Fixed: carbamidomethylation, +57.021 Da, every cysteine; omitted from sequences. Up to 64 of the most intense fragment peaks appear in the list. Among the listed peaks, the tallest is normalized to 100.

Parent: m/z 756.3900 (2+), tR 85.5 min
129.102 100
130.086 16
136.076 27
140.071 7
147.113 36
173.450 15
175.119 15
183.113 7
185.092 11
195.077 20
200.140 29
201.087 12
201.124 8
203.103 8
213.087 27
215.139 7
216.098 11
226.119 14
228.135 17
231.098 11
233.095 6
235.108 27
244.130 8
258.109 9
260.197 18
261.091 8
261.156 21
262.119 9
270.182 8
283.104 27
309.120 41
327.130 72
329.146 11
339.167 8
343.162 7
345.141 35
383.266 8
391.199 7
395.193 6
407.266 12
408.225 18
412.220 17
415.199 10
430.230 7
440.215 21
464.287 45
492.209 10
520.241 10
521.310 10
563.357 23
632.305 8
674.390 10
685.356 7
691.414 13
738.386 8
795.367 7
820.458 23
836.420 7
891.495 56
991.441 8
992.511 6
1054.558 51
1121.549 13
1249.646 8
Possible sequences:
#1 ETNLYAEQVGFIK - high, 99%
Modifications: none
Protein's organism: Fusobacterium nucleatum
Precursor neutral mass: 1510.765 Da
Peak identities: {"147.113": "y1", "260.197": "y2", "407.266": "y3", "464.287": "y4", "563.357": "y5", "691.414": "y6", "820.458": "y7", "891.495": "y8", "1054.558": "y9", "231.098": "b2", "345.141": "b3", "129.102": "y1-H2O", "130.086": "y1-NH3", "674.390": "y6-NH3", "213.087": "b2-H2O", "327.130": "b3-H2O", "440.215": "b4-H2O", "203.103": "a2", "200.140": "internal NL-CO", "201.087": "internal AE", "216.098": "internal TN", "228.135": "internal NL", "235.108": "internal YA", "258.109": "internal EQ", "329.146": "internal AEQ", "391.199": "internal NLY", "492.209": "internal YAEQ", "136.076": "Imm-Y"}

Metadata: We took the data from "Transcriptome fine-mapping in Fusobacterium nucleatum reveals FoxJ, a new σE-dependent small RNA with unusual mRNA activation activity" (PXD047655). Sample: Fusobacterium nucleatum subsp. nucleatum ATCC 23726. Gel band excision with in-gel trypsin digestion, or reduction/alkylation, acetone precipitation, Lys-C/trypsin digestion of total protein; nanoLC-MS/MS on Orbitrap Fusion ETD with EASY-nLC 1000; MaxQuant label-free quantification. Conditions of this sample: strain: ATCC 23726; material: cells; genome: NZ_CP028109.1. Enzyme used for proteolysis: trypsin. Instrument: Orbitrap Fusion; fragmentation: HCD.